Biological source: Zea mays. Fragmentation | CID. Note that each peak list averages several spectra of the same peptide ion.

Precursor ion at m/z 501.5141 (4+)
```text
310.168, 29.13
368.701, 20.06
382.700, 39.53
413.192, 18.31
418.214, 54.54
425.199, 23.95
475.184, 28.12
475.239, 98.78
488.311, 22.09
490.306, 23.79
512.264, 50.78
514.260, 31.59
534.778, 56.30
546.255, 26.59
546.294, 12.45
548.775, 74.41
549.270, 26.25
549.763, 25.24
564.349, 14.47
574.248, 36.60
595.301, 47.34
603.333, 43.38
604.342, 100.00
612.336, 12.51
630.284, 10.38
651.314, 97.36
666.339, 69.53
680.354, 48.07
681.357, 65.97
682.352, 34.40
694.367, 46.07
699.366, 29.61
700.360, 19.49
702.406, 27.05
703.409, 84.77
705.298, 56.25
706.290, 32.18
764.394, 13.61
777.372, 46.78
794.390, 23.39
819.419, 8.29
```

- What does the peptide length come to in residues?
  Number of residues: 17.

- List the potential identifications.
  RELDHLANFLQAAVDYK
Match confidence: 99%

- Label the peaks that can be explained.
  310.168 → y2
425.199 → y3
595.301 → y5
666.339 → y6
794.390 → y7
514.260 → b4
651.314 → b5
764.394 → b6
382.700 → b6++
418.214 → b7++
475.239 → b8++
548.775 → b9++
777.372 → y7-NH3
549.270 → b9++ M+1
549.763 → b9++ M+2